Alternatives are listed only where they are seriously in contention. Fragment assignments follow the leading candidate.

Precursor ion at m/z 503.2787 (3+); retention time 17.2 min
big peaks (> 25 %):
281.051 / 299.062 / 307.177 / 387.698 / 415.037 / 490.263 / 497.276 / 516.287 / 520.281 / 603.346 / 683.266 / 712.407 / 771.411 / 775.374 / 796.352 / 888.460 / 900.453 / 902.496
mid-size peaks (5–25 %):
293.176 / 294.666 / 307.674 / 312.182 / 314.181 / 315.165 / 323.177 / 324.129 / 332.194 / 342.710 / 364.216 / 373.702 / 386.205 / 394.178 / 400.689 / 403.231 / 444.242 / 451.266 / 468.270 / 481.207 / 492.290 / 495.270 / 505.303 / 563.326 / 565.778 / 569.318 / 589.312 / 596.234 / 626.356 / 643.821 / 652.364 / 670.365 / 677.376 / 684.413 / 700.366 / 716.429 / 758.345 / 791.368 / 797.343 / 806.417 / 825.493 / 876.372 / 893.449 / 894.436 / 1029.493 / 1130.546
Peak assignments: y5 (490.26); p-H2O+++ (497.28); b7-NH3 (775.37); y6 (603.35); b8-NH3 (888.46); b7-H2O++ (387.70); y10++ (520.28); y9 (902.50); b8-H2O++ (444.24); y4-NH3 (386.21); y4 (403.23); b5-H2O++ (294.67); b4-H2O (451.27); y12++ (626.36); y3 (332.19); y7 (716.43); y3-NH3 (315.17); y6-H2O++ (293.18); b6-H2O++ (323.18); y3-H2O (314.18); internal-HGE (324.13); b5-NH3 (589.31)
Match: QQLVHGELLSAQGK
Certainty: 99%
Molecular formula: C65H110N20O21
Precursor mass error: -0.8 ppm
Cleavages seen: 8 of 13
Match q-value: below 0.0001
Source protein: TPR domain protein (MXAN_1948, Q1DAY7)
Residues: 903-916
Precursor neutral mass: 1506.814 Da

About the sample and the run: The origin of the sample is Myxococcus xanthus DK 1622. Conditions of this sample: strain: DK1622 background; material: cells. Proteins were digested with trypsin. MS/MS on Orbitrap Exploris 480, fragmentation by HCD.